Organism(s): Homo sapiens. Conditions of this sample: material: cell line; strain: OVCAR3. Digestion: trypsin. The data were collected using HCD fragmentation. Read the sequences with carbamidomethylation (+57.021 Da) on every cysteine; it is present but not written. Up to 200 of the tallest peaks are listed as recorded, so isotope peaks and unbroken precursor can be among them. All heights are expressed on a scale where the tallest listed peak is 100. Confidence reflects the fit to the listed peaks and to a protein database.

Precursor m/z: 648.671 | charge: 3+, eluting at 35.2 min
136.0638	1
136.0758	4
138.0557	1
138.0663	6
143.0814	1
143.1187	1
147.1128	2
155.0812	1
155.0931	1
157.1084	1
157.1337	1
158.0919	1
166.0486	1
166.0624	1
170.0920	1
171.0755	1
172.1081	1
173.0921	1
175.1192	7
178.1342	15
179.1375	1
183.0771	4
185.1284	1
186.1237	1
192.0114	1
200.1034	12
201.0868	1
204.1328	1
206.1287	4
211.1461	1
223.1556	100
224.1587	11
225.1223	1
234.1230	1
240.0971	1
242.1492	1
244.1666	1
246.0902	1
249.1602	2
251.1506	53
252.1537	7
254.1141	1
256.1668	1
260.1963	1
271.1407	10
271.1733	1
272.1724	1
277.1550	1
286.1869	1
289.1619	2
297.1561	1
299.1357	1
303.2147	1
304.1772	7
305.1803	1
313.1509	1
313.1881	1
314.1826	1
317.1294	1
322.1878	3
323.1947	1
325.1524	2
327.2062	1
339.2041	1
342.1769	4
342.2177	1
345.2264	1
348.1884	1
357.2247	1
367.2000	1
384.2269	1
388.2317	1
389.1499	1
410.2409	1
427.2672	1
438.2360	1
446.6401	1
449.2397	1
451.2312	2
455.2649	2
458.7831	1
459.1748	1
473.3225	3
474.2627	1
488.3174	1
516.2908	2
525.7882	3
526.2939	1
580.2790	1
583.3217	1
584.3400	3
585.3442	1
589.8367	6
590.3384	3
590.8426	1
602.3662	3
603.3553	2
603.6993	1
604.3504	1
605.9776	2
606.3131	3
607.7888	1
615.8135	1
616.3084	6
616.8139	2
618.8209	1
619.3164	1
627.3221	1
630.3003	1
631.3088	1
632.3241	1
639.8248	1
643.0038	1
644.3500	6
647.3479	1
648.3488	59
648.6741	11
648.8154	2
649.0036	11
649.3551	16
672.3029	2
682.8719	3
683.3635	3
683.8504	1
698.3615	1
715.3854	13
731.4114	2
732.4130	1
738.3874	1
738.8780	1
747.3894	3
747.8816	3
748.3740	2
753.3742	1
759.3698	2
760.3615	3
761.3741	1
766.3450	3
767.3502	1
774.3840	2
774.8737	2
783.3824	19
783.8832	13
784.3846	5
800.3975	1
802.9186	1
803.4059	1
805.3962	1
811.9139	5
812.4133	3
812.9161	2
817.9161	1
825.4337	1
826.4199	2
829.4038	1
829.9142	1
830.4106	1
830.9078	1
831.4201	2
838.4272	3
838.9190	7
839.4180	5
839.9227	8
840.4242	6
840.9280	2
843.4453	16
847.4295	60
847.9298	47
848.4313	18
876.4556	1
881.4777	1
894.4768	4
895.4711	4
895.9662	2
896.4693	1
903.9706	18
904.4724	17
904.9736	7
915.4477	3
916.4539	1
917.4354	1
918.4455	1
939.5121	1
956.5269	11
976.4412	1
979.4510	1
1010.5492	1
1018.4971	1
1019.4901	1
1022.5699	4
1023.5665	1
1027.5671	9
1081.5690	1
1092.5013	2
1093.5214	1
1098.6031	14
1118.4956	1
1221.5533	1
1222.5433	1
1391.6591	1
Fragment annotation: 147.11 = y1+, 303.21 = y2+, 473.32 = y4+, 602.37 = y5+, 731.41 = y6+, 894.48 = y7+, 1022.57 = y8+, 589.84 = y9++, 682.87 = y11++, 747.39 = y12++, 811.91 = y13++, 847.43 = y14++, 903.97 = y15++, 251.15 = b2+, 322.19 = b3+, 451.23 = b4+, 580.28 = b5+, 766.35 = b7+, 286.19 = y2-NH3+, 357.22 = y3-NH3+, 876.46 = y7-H2O+, 738.39 = y12-H2O++, 738.88 = y12-NH3++, 802.92 = y13-H2O++, 803.41 = y13-NH3++, 838.43 = y14-H2O++, 838.92 = y14-NH3++, 304.18 = b3-H2O+, 223.16 = a2+, 643.00 = prec-NH3+++, 648.67 = prec+++, 157.13 = int. IA-CO, 173.09 = int. AE-CO, 183.08 = int. AE-H2O, 185.13 = int. IA, 201.09 = int. AE, 136.08 = imm. Y, 224.16 = a2+ isotope, 252.15 = b2+ isotope, 305.18 = b3-H2O+ isotope, 323.19 = b3+ isotope, 590.34 = y9++ isotope, 590.84 = y9++ 2nd isotope, 649.00 = prec+++ isotope, 732.41 = y6+ isotope, 767.35 = b7+ isotope, 812.41 = y13++ isotope, 812.92 = y13++ 2nd isotope, 839.42 = y14-NH3++ isotope, 839.92 = y14-NH3++ 2nd isotope, 840.42 = y14-NH3++ 3rd isotope, 847.93 = y14++ isotope, 848.43 = y14++ 2nd isotope, 904.47 = y15++ isotope, 904.97 = y15++ 2nd isotope, 1023.57 = y8+ isotope
Assignment: HIAEEADRKYEEVARK
Reliability: confident, 99%
Other contenders: none found
PTMs: none
Elemental formula: C83H134N26O28
Share of listed intensity explained: 56%
Measured neutral mass: 1942.991 Da
Residues whose order the peaks leave open: A6-D7, V13-A14